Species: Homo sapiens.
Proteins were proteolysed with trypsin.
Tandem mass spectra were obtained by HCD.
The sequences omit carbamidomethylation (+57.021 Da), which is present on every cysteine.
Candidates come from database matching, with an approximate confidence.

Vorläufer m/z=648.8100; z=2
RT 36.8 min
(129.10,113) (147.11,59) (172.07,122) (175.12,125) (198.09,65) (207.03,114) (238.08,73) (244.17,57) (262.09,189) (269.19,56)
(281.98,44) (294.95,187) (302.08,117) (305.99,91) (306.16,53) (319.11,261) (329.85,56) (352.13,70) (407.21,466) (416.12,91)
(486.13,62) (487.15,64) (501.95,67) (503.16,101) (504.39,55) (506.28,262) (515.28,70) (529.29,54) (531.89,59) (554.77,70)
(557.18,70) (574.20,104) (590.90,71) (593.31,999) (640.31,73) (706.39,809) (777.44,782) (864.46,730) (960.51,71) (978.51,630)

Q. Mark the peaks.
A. 172.07 (b2), 175.12 (y1), 262.09 (NM[Oxidation] internal), 302.08 (b3-NH3), 306.16 (y2), 319.11 (b3), 407.21 (y3), 416.12 (b4-NH3), 503.16 (b5-NH3), 506.28 (y4), 574.20 (b6-NH3), 593.31 (y5), 640.31 (b7-CH4SO), 706.39 (y6), 777.44 (y7), 864.46 (y8), 978.51 (y9)

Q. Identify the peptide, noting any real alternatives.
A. GNM[Oxidation]NSAISVTMR
Confidence: 0.99
Alternatives: none

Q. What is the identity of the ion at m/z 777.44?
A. You are looking at y7 at m/z 777.44, which corresponds to the last 7 residues (AISVTMR), charge 1+.

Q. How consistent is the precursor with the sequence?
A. Calc. m/z 648.8054, error +7.1 ppm.

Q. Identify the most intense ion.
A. You are looking at y5 at m/z 593.31, which corresponds to the last 5 residues (SVTMR), charge 1+.